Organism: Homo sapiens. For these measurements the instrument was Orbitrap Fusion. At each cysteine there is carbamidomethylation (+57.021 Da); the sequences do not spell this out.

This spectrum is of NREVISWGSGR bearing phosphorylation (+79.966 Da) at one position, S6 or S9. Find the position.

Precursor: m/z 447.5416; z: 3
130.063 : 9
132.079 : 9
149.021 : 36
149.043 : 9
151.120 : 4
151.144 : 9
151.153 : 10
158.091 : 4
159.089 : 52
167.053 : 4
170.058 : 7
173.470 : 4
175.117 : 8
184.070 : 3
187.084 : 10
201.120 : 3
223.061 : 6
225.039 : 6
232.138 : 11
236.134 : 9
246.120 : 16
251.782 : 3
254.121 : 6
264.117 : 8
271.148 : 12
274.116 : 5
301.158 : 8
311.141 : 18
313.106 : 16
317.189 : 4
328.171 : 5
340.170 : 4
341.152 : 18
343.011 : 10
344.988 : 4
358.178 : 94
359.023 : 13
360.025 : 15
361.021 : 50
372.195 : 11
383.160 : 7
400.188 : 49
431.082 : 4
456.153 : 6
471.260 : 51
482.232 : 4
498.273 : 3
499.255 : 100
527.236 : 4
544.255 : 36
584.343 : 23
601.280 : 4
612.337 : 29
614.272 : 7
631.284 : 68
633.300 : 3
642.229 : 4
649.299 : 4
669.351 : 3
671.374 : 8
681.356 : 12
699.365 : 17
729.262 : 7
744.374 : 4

S9 is the modified position, so the peptide reads NREVISWGS[Phospho]GR. The observation of y4+ at 456.153, y5+ at 642.229 and b6+ at 699.365 is consistent with S9 and inconsistent with S6.

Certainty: 99%
Peak assignments: b4+ 499.255; y4-H3PO4+ 358.178; y6-H3PO4+ 631.284; immonium W 159.089; a4+ 471.260; b3+ 400.188; y5-H3PO4+ 544.255; b5+ 612.337; a5+ 584.343; b6+ 699.365; internal-SW-CO 246.120; y5-NH3++ 313.106; b6-H2O+ 681.356; b2+ 271.148; y2+ 232.138; a3+ 372.195; a6+ 671.374; y3-H3PO4+ 301.158; y1+ 175.117; y6+ 729.262; b3-NH3+ 383.160; b2-NH3+ 254.121; y4+ 456.153; internal-SW 274.116; y1-NH3+ 158.091; y5+ 642.229; y7-H3PO4+ 744.374; b4-NH3+ 482.232; internal-IS 201.120